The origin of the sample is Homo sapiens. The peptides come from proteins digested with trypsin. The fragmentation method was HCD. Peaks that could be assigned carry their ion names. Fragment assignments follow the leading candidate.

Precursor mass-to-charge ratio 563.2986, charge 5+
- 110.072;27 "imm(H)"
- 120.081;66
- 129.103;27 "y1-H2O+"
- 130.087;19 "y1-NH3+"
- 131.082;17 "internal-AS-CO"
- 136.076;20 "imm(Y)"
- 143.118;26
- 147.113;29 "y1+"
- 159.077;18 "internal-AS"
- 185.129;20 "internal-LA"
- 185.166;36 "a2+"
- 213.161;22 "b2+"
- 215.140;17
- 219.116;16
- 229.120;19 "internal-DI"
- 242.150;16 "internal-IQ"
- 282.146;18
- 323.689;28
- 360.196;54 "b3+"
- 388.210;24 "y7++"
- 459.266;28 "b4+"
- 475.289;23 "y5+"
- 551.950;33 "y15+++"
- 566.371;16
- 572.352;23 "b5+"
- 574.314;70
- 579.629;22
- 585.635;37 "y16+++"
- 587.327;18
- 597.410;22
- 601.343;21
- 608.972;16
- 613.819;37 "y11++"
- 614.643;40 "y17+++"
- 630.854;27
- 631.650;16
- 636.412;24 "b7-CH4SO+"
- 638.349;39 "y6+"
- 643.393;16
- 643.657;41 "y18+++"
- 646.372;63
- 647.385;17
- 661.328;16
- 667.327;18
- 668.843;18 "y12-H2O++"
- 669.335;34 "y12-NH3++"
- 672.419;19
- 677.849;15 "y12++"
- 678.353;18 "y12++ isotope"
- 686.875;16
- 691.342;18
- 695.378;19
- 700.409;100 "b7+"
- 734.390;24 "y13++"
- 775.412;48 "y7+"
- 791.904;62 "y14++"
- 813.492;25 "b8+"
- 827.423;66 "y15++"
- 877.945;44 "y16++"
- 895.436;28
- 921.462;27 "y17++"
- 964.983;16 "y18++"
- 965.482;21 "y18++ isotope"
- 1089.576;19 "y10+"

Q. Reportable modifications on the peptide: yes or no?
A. Yes: oxidation on M3.

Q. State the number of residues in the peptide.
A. Number of residues: 27.

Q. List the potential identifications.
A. VLM(ox)VLAGLASSTADIQHNTVHYGSALK (99%)